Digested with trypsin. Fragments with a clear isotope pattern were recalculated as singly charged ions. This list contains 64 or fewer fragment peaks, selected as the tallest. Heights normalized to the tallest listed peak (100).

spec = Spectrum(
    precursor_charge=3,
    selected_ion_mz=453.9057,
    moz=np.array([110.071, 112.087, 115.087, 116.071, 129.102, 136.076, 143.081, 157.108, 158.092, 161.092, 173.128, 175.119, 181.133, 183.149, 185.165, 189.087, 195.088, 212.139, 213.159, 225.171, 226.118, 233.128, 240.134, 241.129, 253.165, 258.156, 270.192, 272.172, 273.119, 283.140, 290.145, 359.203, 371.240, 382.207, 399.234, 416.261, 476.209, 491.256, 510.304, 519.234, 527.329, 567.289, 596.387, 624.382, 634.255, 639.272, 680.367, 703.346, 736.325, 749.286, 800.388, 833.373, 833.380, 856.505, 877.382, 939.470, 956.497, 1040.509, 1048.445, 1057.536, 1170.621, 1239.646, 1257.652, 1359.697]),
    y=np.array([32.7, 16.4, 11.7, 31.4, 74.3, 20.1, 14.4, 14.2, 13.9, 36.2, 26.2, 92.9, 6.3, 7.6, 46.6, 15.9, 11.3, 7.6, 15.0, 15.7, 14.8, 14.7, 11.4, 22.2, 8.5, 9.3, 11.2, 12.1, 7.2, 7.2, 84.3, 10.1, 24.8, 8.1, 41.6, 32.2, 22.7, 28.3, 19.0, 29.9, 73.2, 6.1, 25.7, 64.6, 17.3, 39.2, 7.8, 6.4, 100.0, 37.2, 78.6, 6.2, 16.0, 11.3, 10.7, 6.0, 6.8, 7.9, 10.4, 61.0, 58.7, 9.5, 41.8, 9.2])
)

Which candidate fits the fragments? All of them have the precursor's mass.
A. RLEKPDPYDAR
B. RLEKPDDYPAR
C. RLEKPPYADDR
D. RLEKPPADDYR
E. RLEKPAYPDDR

RLEKPPYADDR, candidate C.

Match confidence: 99%
Labelled peaks:
| m/z | ion |
|---|---|
| 112.087 | imm R-NH3 |
| 136.076 | imm Y |
| 157.108 | y1-H2O |
| 158.092 | y1-NH3 |
| 175.119 | y1 |
| 253.165 | b2-NH3 |
| 270.192 | b2 |
| 273.119 | y2-NH3 |
| 290.145 | y2 |
| 371.240 | a3 |
| 382.207 | b3-NH3 |
| 399.234 | b3 |
| 476.209 | y4 |
| 510.304 | b4-NH3 |
| 527.329 | b4 |
| 596.387 | a5 |
| 624.382 | b5 |
| 639.272 | y5 |
| 736.325 | y6 |
| 833.380 | y7 |
| 1359.697 | precursor |